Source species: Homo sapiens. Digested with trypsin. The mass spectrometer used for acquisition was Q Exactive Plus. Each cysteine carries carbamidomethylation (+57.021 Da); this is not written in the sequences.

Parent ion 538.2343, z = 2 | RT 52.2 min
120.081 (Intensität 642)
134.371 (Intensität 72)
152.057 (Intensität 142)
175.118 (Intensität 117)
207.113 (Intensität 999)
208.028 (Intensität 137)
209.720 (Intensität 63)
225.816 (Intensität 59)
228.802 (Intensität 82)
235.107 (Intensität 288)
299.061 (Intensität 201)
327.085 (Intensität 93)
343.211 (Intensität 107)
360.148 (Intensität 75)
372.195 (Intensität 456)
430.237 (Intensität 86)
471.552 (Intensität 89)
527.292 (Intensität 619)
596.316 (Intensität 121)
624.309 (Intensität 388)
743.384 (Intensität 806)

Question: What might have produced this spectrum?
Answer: SFFS(ph)PSPAR
Assignment confidence: firm
Could also be: nothing close

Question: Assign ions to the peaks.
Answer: 120.081 immonium F | 175.118 y1 | 207.113 a2 | 235.107 b2 | 343.211 y3 | 372.195 y7-H3PO4++ | 430.237 y4 | 527.292 y5 | 596.316 y6-H3PO4 | 743.384 y7-H3PO4

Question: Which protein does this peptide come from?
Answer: Uracil-DNA glycosylase (UNG, P13051), residues 9 to 17.

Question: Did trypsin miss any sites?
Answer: Zero.

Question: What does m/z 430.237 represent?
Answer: m/z 430.237 is assigned as y4, that is, the last 4 residues (SPAR), charge 1+.